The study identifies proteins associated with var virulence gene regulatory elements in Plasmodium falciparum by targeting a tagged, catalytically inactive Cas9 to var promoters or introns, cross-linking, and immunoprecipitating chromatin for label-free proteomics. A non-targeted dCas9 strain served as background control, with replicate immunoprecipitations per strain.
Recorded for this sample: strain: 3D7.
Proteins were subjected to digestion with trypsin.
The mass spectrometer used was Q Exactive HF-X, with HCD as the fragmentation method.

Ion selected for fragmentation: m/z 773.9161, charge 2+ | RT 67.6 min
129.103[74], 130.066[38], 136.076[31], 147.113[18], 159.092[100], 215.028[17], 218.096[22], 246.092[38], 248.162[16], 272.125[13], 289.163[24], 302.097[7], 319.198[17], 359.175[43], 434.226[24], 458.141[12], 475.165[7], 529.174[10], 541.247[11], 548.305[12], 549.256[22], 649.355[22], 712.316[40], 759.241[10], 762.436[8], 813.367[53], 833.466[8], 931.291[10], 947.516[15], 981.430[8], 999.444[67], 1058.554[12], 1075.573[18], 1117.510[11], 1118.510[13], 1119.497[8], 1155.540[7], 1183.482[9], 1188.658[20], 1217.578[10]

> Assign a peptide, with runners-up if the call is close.
NMLIQNAITSLNSK - almost certain, 99%

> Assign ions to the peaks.
y_1 147.113
y_5 548.305
y_6 649.355
y_7 762.436
y_8 833.466
y_9 947.516
y_10 1075.573
y_11 1188.658
b_2 246.092
b_3 359.175
y_1-H2O 129.103
y_10-NH3 1058.554
a_2 218.096

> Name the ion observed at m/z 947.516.
The signal at m/z 947.516 is annotated y_9: the last 9 residues (NAITSLNSK), charge 1+.

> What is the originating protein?
T-complex protein 1 subunit delta (PF3D7_1357800, C0H5I7), residues 150 to 163.